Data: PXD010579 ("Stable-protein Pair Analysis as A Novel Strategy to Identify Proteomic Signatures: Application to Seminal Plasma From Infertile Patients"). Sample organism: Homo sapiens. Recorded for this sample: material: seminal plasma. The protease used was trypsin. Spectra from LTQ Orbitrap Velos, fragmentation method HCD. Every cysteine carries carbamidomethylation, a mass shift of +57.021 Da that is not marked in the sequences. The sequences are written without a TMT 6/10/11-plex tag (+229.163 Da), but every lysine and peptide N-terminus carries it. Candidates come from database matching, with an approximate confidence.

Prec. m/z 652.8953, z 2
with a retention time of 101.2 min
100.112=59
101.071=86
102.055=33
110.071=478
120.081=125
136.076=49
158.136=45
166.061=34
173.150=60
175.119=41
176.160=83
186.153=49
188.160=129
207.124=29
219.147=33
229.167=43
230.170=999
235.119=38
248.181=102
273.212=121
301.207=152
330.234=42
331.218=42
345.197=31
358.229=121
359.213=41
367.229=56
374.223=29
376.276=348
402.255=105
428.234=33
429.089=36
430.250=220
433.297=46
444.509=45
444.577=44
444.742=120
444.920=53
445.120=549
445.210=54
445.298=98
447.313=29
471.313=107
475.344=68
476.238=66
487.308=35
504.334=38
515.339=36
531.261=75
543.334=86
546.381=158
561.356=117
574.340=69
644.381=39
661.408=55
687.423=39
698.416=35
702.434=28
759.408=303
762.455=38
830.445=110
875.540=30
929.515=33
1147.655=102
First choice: AELTDAVK (0.99)
Calculated mass: 1303.7753 Da
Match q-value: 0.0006
Source protein: Prostate-specific antigen (KLK3, P07288)
Location: 130-137
Organism: Homo sapiens
Measured neutral mass: 1303.776 Da
Stretches of unproven order: none
Labelled peaks: y1 +K 376.276 | y2 +V 475.344 | y3 +A 546.381 | y4 +D 661.408 | y5 +T 762.455 | y6 +L 875.540 | b1 +A 301.207 | b2 +E 430.250 | b3 +L 543.334 | b4 +T 644.381 | b5 +D 759.408 | b6 +A 830.445 | b7 +V 929.515 | a1 273.212 | a2 402.255 | a3 515.339 | imm. E 102.055 | intact tag 230.170